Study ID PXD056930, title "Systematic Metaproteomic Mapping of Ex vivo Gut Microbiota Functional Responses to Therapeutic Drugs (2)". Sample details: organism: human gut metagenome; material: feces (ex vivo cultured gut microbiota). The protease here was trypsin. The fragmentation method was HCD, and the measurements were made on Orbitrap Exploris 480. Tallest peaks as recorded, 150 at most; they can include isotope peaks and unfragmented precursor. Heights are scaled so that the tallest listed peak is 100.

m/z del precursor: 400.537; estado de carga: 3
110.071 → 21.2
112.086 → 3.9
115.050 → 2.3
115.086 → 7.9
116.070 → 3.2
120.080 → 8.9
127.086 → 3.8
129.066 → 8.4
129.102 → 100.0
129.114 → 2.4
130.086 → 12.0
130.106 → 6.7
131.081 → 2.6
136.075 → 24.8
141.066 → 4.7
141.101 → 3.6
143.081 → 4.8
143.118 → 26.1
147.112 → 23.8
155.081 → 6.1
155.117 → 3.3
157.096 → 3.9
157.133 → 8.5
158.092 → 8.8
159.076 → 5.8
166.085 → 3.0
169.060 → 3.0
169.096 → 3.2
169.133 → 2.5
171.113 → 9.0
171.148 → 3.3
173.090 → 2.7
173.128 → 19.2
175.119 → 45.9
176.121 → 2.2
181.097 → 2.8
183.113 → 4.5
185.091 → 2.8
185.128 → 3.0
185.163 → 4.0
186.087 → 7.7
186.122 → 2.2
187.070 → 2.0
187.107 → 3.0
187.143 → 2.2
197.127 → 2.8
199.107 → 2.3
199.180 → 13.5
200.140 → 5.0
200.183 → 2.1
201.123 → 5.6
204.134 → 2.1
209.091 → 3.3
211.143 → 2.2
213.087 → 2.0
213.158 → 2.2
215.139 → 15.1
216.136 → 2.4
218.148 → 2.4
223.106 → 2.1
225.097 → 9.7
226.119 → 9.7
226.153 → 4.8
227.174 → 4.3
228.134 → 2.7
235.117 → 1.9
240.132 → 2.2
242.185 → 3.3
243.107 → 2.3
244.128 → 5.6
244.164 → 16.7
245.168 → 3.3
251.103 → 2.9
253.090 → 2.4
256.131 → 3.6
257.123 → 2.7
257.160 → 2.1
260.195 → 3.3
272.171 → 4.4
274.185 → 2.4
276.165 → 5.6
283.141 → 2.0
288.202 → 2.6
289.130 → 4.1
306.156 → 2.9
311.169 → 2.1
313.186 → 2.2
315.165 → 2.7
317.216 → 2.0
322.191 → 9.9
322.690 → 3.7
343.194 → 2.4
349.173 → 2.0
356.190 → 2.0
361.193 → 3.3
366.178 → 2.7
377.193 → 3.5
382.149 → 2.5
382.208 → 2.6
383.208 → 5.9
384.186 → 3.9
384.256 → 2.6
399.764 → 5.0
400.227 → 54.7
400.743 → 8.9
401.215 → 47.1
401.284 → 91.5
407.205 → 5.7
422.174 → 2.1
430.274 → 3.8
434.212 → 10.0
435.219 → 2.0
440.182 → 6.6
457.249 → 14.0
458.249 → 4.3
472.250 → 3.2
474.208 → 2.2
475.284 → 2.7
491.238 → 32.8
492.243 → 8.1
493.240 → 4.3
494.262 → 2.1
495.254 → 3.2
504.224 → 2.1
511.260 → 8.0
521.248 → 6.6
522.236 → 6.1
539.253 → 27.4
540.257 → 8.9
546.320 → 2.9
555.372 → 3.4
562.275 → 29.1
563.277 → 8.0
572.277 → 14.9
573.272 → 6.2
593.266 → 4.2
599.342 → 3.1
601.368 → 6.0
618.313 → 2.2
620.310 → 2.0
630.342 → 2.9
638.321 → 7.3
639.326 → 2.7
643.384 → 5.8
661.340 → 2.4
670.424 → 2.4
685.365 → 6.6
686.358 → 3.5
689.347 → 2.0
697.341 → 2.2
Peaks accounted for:
175.119,y1
306.156,y2
377.193,y3
434.212,y4
491.238,y5
562.275,y6
661.340,y7
225.097,b2
440.182,b5
539.253,b6
638.321,b7
158.092,y1-NH3
289.130,y2-NH3
474.208,y5-NH3
422.174,b5-H2O
521.248,b6-H2O
620.310,b7-H2O
511.260,a6
186.087,int. AGG
228.134,int. VAG
257.123,int. AGGA
315.165,int. GTGV
110.071,imm H
112.086,imm R-NH3
176.121,y1 13C
435.219,y4 13C
492.243,y5 13C
540.257,b6 13C
563.277,y6 13C
639.326,b7 13C
Peptide: SHGTGVVAGGAMR
Estimated confidence: secure
Calculated mass: 1198.5877 Da
Bond coverage: 9 of 12
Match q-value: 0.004
Peptide ends: one end was not made by the enzyme